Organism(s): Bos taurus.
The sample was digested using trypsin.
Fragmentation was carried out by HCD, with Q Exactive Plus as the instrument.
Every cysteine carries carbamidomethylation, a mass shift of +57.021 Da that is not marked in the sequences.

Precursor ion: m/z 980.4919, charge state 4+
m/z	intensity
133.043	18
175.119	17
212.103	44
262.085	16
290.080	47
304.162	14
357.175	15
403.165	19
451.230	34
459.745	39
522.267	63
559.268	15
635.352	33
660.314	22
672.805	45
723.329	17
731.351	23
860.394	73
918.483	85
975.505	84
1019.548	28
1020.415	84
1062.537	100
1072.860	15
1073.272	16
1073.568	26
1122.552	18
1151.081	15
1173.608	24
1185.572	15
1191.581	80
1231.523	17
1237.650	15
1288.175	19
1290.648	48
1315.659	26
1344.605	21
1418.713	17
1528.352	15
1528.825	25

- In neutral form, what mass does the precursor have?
  From (m/z − 1.00728) × 4 we get 3917.938 Da.

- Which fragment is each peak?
  y9 (1062.54), y7 (918.48), b8 (1020.42), y8 (975.51), y10 (1191.58), b7 (860.39), y4 (522.27), y11 (1290.65), internal CE (290.08), b11^2+ (672.81), internal PN (212.10), y7^2+ (459.75), y3 (451.23), y5 (635.35), b6 (731.35), b5 (660.31), b11 (1344.61), internal CEL (403.17), y23^2+ (1288.18), b19^2+ (1122.55), immonium C(cam) (133.04), y1 (175.12), y12 (1418.71), b10 (1231.52), b12^2+ (723.33), internal CE-CO (262.09), b4 (559.27), b21-H2O^2+ (1185.57), y22^2+ (1237.65), b6-H2O^2+ (357.18), y2 (304.16)

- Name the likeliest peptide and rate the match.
  RCELTAECPNLTESLLEKVGSIQVESGPWLAFER
Confidence: 99%

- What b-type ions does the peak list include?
  b4, b5, b6, b7, b8, b10, b11, b12 and b19.

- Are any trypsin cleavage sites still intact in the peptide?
  Yes, 2; the enzyme did not cut after R1 and K18.

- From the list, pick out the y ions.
  y1, y2, y3, y4, y5, y7, y8, y9, y10, y11, y12, y22 and y23.